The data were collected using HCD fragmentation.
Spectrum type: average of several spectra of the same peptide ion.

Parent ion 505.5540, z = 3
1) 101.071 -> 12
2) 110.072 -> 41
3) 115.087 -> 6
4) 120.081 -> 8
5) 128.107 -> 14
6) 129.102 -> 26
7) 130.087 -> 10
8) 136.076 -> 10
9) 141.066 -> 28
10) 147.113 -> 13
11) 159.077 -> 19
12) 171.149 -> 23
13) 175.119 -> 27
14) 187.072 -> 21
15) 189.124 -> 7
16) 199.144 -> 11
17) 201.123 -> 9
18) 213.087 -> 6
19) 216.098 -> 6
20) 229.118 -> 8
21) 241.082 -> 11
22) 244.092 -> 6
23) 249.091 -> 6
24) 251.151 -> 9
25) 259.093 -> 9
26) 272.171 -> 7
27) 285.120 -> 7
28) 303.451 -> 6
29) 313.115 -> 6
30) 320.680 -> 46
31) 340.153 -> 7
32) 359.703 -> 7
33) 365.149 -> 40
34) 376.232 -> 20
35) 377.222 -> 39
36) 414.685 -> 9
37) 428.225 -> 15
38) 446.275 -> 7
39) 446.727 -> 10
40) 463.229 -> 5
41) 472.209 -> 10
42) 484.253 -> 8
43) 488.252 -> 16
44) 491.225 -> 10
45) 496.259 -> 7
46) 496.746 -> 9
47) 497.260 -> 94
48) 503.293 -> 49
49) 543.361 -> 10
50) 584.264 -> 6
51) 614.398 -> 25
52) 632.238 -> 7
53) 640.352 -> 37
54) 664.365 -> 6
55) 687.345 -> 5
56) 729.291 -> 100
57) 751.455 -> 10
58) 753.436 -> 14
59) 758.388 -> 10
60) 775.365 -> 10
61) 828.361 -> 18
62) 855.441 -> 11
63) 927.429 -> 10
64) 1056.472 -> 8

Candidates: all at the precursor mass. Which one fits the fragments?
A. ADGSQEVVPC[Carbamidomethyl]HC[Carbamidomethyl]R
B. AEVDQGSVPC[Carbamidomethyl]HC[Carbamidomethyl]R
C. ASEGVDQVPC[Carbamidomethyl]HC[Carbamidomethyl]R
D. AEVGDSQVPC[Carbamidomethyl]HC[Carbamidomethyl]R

Result: A, ADGSQEVVPC[Carbamidomethyl]HC[Carbamidomethyl]R. b and y ions matched in the spectrum: 11 for A, 7 for B, 8 for C and 7 for D.

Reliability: high
Matched peaks:
imm(Q) 101.071
imm(H) 110.072
a2 159.077
y1 175.119
b2 187.072
a3 216.098
b3 244.092
b4-H2O 313.115
y5²⁺ 365.149
y6²⁺ 414.685
y3 472.209
y4 632.238
y5 729.291
y6 828.361
y7 927.429
y8 1056.472